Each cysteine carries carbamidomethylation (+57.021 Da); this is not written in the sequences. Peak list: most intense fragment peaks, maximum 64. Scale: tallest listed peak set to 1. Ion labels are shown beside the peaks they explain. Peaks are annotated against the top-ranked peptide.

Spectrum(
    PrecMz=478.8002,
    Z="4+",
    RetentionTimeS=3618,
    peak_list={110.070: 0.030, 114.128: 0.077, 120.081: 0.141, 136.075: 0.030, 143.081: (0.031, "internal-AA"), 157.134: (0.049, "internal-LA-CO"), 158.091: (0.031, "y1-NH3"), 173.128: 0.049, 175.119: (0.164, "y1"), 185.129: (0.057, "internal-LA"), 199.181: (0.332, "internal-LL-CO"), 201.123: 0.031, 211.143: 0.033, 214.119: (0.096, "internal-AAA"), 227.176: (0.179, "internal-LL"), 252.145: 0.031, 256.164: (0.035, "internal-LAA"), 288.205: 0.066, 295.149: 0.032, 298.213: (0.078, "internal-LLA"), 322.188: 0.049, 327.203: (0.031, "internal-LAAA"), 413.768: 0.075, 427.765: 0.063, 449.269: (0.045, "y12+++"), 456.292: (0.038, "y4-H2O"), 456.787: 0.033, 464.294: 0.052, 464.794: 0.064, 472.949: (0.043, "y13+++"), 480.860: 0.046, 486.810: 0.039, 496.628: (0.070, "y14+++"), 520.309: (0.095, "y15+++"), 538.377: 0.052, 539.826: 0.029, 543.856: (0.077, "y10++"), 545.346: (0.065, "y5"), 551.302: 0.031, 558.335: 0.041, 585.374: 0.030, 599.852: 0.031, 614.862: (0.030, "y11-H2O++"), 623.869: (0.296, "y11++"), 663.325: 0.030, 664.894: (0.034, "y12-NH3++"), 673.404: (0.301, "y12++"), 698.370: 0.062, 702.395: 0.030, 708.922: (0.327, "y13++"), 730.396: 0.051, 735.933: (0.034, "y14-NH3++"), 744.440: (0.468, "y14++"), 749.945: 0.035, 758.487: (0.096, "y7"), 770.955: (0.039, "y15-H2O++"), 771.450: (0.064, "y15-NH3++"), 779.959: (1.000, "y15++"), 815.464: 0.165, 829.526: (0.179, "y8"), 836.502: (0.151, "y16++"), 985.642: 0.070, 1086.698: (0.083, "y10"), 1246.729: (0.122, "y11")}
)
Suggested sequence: [Dimethyl]-VLLAAAVCTK[Dimethyl]AGK[Dimethyl]AIVSR [0.90]
PTMs: dimethylation on the N-terminus, dimethylation on K10 and dimethylation on K13
Monoisotopic mass: 1911.1703 Da
Mass error: +0.7 ppm
Matched intensity: 75%
Bond coverage: 11 of 17
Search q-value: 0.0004
Source protein: Coatomer subunit delta (Arcn1, Q5XJY5)
Protein positions: 2-19
Organism: Mus musculus
Observed mass: 1911.172 Da

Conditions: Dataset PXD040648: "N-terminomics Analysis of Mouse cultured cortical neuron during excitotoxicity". The sample originates from Mus musculus. Proteolytic enzyme: trypsin. Spectra were recorded on LTQ Orbitrap using HCD fragmentation.